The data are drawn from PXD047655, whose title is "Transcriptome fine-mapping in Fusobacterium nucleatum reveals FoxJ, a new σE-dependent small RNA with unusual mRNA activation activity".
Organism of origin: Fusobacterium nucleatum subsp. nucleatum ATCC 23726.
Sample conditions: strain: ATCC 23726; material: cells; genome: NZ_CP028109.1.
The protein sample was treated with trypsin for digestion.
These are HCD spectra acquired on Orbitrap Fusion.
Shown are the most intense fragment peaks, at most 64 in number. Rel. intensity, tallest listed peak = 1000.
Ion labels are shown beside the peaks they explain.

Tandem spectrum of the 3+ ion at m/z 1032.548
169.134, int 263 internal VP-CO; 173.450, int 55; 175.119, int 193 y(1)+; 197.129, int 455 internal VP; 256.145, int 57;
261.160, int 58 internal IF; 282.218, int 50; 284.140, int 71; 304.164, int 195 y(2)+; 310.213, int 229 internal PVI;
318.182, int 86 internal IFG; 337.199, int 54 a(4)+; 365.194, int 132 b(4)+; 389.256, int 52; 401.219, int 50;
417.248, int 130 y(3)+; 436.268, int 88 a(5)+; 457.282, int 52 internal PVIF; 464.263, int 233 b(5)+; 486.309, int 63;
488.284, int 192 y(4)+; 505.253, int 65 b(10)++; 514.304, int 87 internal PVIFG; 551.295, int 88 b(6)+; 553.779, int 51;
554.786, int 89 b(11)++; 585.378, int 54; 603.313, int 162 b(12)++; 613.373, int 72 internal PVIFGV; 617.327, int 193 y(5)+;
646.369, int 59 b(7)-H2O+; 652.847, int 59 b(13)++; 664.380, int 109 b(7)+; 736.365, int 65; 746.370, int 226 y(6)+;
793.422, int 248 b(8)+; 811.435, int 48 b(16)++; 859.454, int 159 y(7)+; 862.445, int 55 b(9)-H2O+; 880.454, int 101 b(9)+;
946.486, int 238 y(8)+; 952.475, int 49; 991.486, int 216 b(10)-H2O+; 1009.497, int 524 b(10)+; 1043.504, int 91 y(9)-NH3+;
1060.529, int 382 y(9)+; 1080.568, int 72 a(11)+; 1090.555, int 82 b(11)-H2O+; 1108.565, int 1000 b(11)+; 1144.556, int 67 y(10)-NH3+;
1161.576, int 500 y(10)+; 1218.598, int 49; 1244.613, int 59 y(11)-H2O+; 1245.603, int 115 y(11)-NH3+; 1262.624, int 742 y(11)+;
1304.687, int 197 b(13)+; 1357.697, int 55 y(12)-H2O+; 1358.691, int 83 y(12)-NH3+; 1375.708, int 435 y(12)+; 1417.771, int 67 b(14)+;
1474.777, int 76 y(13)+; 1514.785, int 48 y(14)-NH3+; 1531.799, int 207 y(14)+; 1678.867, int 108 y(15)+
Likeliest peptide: GVAHVSLESEVPVIFGVLTTNSIEEAIER - near certain, 99%
PTMs: none
Elemental formula: C137H223N35O46
Monoisotopic mass: 3094.6186 Da
Share of listed intensity explained: 93%
Backbone bonds with an ion: 25 of 28
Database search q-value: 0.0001
Protein match: 6,7-dimethyl-8-ribityllumazine synthase (ribH, Q8RIR4)
Neutral mass: 3094.622 Da
Order not shown by the fragments: G1-H4